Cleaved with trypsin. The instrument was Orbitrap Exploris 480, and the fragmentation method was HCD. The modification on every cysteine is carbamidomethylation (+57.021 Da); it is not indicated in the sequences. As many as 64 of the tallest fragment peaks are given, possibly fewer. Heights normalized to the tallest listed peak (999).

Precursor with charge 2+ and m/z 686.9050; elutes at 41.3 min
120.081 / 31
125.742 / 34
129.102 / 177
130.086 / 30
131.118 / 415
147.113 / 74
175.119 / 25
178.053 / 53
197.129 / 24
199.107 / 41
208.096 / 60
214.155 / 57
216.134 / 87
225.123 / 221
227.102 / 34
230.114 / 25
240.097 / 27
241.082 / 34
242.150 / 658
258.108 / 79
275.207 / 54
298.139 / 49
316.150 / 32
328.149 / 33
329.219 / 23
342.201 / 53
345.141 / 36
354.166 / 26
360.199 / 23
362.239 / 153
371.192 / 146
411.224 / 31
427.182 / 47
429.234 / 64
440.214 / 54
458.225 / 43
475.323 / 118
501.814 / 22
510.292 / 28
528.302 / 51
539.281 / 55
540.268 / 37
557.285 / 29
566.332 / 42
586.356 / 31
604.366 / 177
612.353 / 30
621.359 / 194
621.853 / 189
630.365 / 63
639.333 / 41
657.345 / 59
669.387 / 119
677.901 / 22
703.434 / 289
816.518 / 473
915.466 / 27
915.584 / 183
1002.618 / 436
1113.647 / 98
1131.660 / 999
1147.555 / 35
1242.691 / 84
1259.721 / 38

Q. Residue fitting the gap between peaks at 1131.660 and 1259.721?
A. Peak-to-peak difference 128.061; matches glutamine (Q), residue mass 128.059.

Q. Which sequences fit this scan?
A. LQESVIVEISKK, 99%

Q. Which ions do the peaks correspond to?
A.
129.102	y(1)-H2O
130.086	y(1)-NH3
147.113	y(1)
214.155	a(2)
216.134	internal-SK
225.123	b(2)-NH3
230.114	internal-QE-CO
240.097	internal-QE-H2O
242.150	b(2)
258.108	internal-QE
275.207	y(2)
298.139	internal-ESV-H2O
316.150	internal-ESV
329.219	internal-ISK
342.201	internal-IVE
345.141	internal-QES
354.166	b(3)-NH3
362.239	y(3)
371.192	b(3)
429.234	internal-ESVI
440.214	b(4)-H2O
458.225	b(4)
475.323	y(4)
501.814	y(9)++
539.281	b(5)-H2O
540.268	b(5)-NH3
566.332	y(10)++
586.356	y(5)-H2O
604.366	y(5)
621.359	y(11)-H2O++
621.853	y(11)-NH3++
630.365	y(11)++
677.901	precursor-H2O++
703.434	y(6)
816.518	y(7)
915.584	y(8)
1002.618	y(9)
1113.647	y(10)-H2O
1131.660	y(10)
1242.691	y(11)-NH3
1259.721	y(11)

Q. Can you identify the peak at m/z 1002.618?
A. The signal at m/z 1002.618 is annotated y(9): the last 9 residues (SVIVEISKK), charge 1+.

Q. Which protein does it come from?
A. Beta-conglycinin alpha' subunit (CG-1, P11827, Glycine max), residues 387 to 398; the same sequence is also encoded elsewhere (other genes: 5).